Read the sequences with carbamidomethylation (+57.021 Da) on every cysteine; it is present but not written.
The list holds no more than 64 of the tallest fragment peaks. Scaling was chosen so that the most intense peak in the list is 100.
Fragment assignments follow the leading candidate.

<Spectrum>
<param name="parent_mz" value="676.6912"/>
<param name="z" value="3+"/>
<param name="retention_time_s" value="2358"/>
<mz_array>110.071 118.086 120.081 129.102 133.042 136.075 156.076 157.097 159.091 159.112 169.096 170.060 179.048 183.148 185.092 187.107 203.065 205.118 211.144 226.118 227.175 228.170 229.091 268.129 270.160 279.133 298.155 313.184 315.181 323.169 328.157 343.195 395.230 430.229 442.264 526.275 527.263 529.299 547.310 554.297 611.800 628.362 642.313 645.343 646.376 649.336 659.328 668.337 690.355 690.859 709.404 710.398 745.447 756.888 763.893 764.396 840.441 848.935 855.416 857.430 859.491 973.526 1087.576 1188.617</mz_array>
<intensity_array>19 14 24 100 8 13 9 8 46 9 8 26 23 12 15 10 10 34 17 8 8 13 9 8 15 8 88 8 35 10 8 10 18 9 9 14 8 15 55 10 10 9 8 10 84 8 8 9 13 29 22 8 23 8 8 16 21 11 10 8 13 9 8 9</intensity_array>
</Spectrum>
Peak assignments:
118.086: y1
157.097: PS-28 internal
159.091: immonium W
183.148: PL-28 internal
185.092: PS internal
187.107: y2-18
203.065: DS internal
205.118: y2
211.144: PL internal
228.170: VK internal
229.091: NN internal
298.155: b2-17
313.184: KPS internal
315.181: b2
343.195: KVD internal
395.230: PSPL internal
430.229: KVDS internal
442.264: VKVD internal
529.299: y5-18
547.310: y5
628.362: y6-18
642.313: b11(2+)
646.376: y6
709.404: b6
745.447: y7
756.888: y14-17(2+)
840.441: b7
848.935: y16-17(2+)
859.491: y8
973.526: y9
1087.576: y10
1188.617: y11
Leading candidate: WKPSPLMTNNNVVKVDSV
Probability: 99%
Calculated mass: 2027.0510 Da | Error: +0.4 ppm | Share of listed intensity explained: 58% | Backbone bonds with an ion: 11 of 17 | Residues the ladder does not order: W1-K2, P3-L6, K14-D16

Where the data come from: Sample details: run type: standard. Tandem mass spectra were obtained by HCD. Material: synthetic peptides.